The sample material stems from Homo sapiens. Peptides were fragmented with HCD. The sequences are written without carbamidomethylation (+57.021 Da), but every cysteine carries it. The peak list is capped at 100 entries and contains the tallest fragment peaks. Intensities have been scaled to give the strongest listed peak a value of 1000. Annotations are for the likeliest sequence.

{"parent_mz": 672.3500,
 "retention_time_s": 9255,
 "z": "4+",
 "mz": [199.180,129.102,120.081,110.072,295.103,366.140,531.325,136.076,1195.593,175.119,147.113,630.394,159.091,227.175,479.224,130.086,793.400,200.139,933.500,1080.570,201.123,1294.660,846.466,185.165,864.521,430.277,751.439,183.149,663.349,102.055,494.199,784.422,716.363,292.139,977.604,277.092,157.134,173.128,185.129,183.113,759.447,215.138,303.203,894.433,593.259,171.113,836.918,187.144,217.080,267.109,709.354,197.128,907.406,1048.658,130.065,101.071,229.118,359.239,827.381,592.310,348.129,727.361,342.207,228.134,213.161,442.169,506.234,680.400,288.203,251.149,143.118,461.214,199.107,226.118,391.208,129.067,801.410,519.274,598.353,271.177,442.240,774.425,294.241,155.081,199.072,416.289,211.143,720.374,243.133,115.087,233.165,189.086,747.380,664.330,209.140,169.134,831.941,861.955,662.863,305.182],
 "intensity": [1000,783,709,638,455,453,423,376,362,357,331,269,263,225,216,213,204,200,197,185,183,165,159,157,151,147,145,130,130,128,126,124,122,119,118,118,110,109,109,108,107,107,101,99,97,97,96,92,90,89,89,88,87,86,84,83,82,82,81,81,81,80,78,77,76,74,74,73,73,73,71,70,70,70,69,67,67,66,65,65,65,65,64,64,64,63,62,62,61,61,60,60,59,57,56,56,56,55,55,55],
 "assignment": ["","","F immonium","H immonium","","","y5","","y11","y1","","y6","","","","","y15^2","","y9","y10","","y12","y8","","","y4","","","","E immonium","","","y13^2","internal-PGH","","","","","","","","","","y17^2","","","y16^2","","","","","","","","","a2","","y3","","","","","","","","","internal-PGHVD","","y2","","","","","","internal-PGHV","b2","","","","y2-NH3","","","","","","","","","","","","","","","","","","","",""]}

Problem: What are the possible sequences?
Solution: GAGFLINLIDSPGHVDFSSEVTAALR, probability 99%

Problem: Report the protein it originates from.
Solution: Elongation factor 2 (EEF2, P13639), residues 95 to 120.